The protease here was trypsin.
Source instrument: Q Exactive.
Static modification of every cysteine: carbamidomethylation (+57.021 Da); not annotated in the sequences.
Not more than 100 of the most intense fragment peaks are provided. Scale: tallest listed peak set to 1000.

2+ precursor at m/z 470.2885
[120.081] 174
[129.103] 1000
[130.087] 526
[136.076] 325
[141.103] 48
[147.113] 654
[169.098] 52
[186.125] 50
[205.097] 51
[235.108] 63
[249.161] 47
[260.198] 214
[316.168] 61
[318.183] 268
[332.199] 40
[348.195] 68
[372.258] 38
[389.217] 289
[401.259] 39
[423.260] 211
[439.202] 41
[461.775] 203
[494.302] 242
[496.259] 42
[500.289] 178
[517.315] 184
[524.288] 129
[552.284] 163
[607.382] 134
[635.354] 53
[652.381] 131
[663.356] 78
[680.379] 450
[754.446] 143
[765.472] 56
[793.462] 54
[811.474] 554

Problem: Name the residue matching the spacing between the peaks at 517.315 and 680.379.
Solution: gap=163.064; residue=tyrosine (Y); residue mass=163.063

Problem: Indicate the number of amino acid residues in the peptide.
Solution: 8 amino acid residues.

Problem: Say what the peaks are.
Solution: y1 (147.11), y2 (260.20), y3 (423.26), y4 (494.30), y5 (607.38), y6 (754.45), y7 (811.47), b2 (186.13), b5 (517.32), b6 (680.38), b7 (793.46), y1-H2O (129.10), y1-NH3 (130.09), b2-NH3 (169.10), b3-NH3 (316.17), b5-NH3 (500.29), b6-NH3 (663.36), a6 (652.38), a7 (765.47), p-NH3++ (461.78), internal-GF (205.10), internal-AY (235.11), internal-GFI (318.18), internal-FIA (332.20), internal-IAY (348.20), internal-GFIA (389.22), immonium F (120.08), immonium Y (136.08)

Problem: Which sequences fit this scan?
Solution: KGFIAYIK
Conf.: near certain
Alternatives: none